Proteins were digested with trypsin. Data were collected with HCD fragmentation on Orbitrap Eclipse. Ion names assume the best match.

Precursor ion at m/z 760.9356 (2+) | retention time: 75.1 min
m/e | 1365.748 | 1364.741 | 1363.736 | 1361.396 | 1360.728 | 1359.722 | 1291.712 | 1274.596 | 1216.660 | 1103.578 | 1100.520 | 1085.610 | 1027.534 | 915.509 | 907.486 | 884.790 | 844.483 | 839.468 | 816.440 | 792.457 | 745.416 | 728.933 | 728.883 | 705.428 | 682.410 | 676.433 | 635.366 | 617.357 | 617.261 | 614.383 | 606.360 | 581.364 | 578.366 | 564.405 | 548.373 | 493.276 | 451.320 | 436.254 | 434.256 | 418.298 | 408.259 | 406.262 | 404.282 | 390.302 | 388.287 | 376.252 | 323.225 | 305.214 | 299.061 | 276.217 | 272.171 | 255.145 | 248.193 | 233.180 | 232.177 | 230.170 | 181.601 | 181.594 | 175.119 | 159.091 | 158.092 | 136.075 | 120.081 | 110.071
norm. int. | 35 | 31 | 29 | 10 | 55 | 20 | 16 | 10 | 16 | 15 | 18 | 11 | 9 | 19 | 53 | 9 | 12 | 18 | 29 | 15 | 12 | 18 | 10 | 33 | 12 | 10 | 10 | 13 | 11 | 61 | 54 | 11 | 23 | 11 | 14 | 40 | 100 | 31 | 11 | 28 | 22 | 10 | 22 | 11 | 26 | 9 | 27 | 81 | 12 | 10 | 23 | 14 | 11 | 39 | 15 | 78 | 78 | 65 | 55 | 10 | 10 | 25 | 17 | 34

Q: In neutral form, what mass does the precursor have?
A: That works out to 1519.857 Da: (m/z − 1.00728) × 2.

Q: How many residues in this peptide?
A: Length: 8 residues.

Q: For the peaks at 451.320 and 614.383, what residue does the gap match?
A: Gap 163.063: tyrosine (Y), residue mass 163.063.

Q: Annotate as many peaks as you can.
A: 136.075 = imm Y | 305.214 = tag ion | 408.259 = a1 | 436.254 = b1 | 451.320 = y1 | 493.276 = b2 | 578.366 = a3 | 606.360 = b3 | 614.383 = y2 | 705.428 = b4 | 792.457 = b5 | 816.440 = y4 | 907.486 = b6 | 915.509 = y5 | 1085.610 = y7

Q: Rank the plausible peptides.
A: {"[TMTpro]-MGIVSDYK[TMTpro]": 0.99}